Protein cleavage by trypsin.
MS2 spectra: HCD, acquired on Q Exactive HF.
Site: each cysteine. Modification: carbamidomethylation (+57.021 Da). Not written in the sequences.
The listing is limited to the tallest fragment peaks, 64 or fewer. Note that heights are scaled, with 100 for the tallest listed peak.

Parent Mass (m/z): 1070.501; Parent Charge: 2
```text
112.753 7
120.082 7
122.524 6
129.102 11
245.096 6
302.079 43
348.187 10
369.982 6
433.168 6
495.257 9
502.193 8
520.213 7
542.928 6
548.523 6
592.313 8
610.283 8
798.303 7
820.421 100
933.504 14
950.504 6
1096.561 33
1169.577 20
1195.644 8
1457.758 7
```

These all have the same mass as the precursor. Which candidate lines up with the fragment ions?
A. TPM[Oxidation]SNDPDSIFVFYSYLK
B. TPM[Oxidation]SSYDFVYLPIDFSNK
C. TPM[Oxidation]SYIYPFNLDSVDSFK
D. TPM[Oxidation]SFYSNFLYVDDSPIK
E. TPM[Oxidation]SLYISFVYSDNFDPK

B
How many b and y ions match? 2 for A, 11 for B, 1 for C, 1 for D and 1 for E.

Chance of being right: 99%
Explained peaks: y3 (348.19) | y4 (495.26) | y5 (610.28) | y7 (820.42) | y8 (933.50) | y9 (1096.56) | y10 (1195.64) | y12 (1457.76) | b4 (433.17) | b5 (520.21) | b7 (798.30) | y1-H2O (129.10) | b5-H2O (502.19) | int PM[Oxidation] (245.10) | imm. F (120.08)